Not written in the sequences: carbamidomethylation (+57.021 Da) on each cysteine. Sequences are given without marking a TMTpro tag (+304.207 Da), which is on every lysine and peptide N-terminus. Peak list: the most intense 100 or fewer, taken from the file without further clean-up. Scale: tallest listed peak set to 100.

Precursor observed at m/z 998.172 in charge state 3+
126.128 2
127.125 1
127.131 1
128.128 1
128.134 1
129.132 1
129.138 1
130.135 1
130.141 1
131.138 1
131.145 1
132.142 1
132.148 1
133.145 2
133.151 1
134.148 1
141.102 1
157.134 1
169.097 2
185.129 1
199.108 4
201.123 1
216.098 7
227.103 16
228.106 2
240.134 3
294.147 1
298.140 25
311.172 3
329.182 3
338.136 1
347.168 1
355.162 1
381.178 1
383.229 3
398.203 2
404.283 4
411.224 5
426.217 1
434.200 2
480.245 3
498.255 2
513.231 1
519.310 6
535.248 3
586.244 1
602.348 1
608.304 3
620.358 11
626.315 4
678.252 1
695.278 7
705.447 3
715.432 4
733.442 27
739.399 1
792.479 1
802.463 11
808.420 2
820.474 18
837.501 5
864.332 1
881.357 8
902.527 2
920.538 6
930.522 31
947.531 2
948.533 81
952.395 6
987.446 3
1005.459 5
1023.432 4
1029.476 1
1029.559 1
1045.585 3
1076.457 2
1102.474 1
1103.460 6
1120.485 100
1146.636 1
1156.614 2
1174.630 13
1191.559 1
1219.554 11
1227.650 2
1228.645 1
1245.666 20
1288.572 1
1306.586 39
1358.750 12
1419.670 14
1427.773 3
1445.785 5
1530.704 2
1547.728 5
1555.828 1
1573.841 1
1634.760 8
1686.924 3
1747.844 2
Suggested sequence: VDTLSQPEALSQISVPAAWCTSGRD
Assignment confidence: very strong, 99%
Modifications: only the fixed ones; Chemical formula: C122[13C]7H207N33[15N]2O44S; Bond coverage: 22 of 24; Protein: N-terminal EF-hand calcium-binding protein 2 (Necab2, F1LQY6); Observed mass: 2991.494 Da
Matched peaks: reporter ion = 126.128; reporter ion = 127.125; reporter ion = 127.131; reporter ion = 128.128; reporter ion = 128.134; reporter ion = 129.132; reporter ion = 129.138; reporter ion = 130.135; reporter ion = 130.141; reporter ion = 131.138; reporter ion = 131.145; reporter ion = 132.142; reporter ion = 132.148; reporter ion = 133.145; reporter ion = 133.151; reporter ion = 134.148; PA-CO internal = 141.102; AL-CO internal = 157.134; PA internal = 169.097; AL internal = 185.129; PE-CO internal = 199.108; LS internal = 201.123; SQ internal = 216.098; PE internal = 227.103; PE internal 13C = 228.106; PAA internal = 240.134; PEA internal = 298.140; LSQ-H2O internal = 311.172; LSQ internal = 329.182; y(3) = 347.168; QPE internal = 355.162; b(1) = 404.283; PEAL internal = 411.224; PAAW internal = 426.217; y(4) = 434.200; PEALS internal = 498.255; b(2) = 519.310; y(5) = 535.248; PAAWC internal = 586.244; b(3)-H2O = 602.348; b(3) = 620.358; PEALSQ internal = 626.315; y(6)-NH3 = 678.252; y(6) = 695.278; a(4) = 705.447; b(4)-H2O = 715.432; b(4) = 733.442; a(5) = 792.479; b(5)-H2O = 802.463; b(5) = 820.474; y(7)-NH3 = 864.332; y(7) = 881.357; a(6) = 920.538; b(6)-H2O = 930.522; b(6) = 948.533; y(8) = 952.395; y(9) = 1023.432; b(7) = 1045.585; y(10)-H2O = 1102.474; y(10)-NH3 = 1103.460; y(10) = 1120.485; a(8) = 1146.636; b(8)-H2O = 1156.614; b(8) = 1174.630; y(11) = 1219.554; b(9)-H2O = 1227.650; b(9)-H2O 13C = 1228.645; b(9) = 1245.666; y(12)-H2O = 1288.572; y(12) = 1306.586; b(10) = 1358.750; y(13) = 1419.670; b(11)-H2O = 1427.773; b(11) = 1445.785; y(14)-NH3 = 1530.704; y(14) = 1547.728; b(12)-H2O = 1555.828; b(12) = 1573.841; y(15) = 1634.760; b(13) = 1686.924; y(16) = 1747.844

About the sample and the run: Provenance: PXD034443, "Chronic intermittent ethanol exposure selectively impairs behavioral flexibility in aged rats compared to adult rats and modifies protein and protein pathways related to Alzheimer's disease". Sample source (organism): Rattus norvegicus. Conditions of this sample: material: hippocampus; time: young adult (8 weeks old at start); tmt mix: ethanol gavage and water gavage rats; fraction: 2. Proteins were proteolysed with trypsin. Instrument = Q Exactive HF.